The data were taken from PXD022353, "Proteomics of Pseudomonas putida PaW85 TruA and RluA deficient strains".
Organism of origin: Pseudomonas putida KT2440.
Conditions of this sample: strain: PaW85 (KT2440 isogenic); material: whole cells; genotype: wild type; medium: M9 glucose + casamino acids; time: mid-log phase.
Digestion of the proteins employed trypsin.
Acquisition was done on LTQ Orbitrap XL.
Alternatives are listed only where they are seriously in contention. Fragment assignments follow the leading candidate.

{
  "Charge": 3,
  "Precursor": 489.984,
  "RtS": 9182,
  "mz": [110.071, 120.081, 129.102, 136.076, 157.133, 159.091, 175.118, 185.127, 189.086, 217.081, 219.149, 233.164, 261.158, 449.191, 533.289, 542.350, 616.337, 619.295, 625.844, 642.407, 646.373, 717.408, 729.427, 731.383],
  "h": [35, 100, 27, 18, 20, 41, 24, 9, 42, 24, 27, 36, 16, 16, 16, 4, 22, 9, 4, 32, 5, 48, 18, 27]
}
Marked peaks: y1 +R at 175.118, y9^2 at 542.350, y11^2 +SL at 642.407, b2 +AL at 185.127, a2 at 157.133
Top candidate: ALSLKEALLVVRR
Estimated confidence: highly likely
Mods: none
Molecular formula: C66H122N20O17
Protein: Response regulator (PP_5324, Q88C59)
Species: Pseudomonas putida